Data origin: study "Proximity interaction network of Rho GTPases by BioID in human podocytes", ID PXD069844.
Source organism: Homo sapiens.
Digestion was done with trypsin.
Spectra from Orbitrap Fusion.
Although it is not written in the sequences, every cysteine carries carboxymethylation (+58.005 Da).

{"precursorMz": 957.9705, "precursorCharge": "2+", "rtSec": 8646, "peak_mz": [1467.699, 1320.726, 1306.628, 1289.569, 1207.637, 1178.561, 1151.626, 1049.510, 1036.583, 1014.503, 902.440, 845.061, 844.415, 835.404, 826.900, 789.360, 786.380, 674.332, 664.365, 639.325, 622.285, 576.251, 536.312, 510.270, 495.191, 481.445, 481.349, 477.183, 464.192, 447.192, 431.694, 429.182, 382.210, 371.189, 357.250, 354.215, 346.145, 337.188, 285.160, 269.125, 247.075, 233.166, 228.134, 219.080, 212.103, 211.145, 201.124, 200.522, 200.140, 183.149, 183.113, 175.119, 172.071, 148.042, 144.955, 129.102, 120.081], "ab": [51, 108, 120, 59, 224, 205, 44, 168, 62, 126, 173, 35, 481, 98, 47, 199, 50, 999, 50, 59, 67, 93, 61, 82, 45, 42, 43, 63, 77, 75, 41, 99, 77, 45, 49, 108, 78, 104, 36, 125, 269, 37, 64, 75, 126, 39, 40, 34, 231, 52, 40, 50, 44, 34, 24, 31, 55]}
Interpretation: NIPNGLQEFLDPLCQR, probability 99%
Modified residues: only the fixed ones | Elemental formula: C83H131N23O27S | Precursor error: -2.1 ppm | Cleavages seen: 9 of 15 | Species: Homo sapiens | Neutral mass: 1913.926 Da
Identified fragments: 120.081 -> Imm-F, 172.071 -> int NG, 175.119 -> y1, 183.149 -> int IP-CO, 200.140 -> a2, 211.145 -> int IP, 212.103 -> int PN, 228.134 -> b2, 269.125 -> int PNG, 382.210 -> int IPNG, 464.192 -> y3, 510.270 -> int PNGLQ, 674.332 -> y5, 789.360 -> y6, 835.404 -> y14-H2O^2, 844.415 -> y14^2, 902.440 -> y7, 1049.510 -> y8, 1178.561 -> y9, 1289.569 -> y10-NH3, 1306.628 -> y10